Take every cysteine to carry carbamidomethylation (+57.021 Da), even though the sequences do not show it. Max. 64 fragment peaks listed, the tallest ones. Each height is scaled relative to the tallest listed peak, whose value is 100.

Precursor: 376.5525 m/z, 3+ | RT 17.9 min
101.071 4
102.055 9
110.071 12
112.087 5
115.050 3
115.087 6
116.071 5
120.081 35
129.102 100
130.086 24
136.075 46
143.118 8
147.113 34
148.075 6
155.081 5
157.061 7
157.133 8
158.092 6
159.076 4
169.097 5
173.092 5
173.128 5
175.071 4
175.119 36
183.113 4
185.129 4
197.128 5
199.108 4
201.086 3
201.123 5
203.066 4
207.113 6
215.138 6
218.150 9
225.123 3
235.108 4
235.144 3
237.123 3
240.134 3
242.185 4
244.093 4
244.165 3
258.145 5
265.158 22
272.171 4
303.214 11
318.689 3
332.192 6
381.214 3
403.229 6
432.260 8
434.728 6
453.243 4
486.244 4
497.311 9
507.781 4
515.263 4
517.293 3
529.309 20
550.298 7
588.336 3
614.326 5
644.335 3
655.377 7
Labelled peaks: 175.12 -> y1 +R; 303.21 -> y2 +K; 432.26 -> y3 +E; 529.31 -> y4 +P; 265.16 -> y4++; 644.34 -> y5 +D; 507.78 -> y8++ +KEL; 242.19 -> b2 +LK; 158.09 -> y1-NH3; 434.73 -> y7-H2O++; 102.06 -> imm E; 112.09 -> imm R-NH3
Match: LKELDPEKR
Reliability: 99%
Chemical formula: C49H86N14O16
Bonds covered: 7 of 8
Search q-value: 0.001
Residues the ladder does not order: E3-L4

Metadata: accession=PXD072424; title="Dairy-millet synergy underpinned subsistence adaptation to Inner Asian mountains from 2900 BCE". Sample details: organism: Homo sapiens; material: dental calculus; extract: EDTA demineralization, FASP tryptic digest. Protein digestion was performed with trypsin. Instrument | Q Exactive HF.